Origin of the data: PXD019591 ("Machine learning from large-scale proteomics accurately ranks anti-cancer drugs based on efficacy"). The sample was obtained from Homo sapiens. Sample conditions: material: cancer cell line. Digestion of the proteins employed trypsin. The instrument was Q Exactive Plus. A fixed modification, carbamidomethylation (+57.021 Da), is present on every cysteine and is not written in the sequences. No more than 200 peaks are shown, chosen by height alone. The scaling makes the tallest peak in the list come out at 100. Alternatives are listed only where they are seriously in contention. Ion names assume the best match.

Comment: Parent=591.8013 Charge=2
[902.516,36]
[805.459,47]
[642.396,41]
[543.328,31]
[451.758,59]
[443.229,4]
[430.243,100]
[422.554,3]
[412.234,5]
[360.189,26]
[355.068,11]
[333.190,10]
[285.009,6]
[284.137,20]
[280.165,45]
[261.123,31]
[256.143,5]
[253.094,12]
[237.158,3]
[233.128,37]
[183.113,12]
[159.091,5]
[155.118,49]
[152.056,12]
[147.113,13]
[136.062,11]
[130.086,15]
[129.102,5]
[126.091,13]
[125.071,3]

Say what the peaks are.
y1 +K 147.113, y2 +W 333.190, y3 +P 430.243, y4 +L 543.328, y5 +V 642.396, y6 +Y 805.459, y7 +P 902.516, y7^2 451.758, y1-H2O 129.102, y1-NH3 130.086, y3-H2O 412.234, b2-H3PO4 183.113, b3-H3PO4 280.165, b4-H3PO4 443.229, a2 253.094, internal PY-CO 233.128, internal PW-CO 256.143, internal PY 261.123, internal PW 284.137, internal PYV 360.189, Imm-W 159.091

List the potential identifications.
S[Phospho]LPYVLPWK
Estimated confidence: 0.99
Not ruled out: none

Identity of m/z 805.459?
The ion at m/z 805.459 is y6, corresponding to the last 6 residues (YVLPWK), charge 1+.

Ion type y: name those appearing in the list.
y1, y2, y3, y4, y5, y6 and y7.

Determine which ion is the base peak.
At m/z 430.243 the ion is y3, which denotes the last 3 residues (PWK), charge 1+.

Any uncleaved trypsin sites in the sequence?
No, none.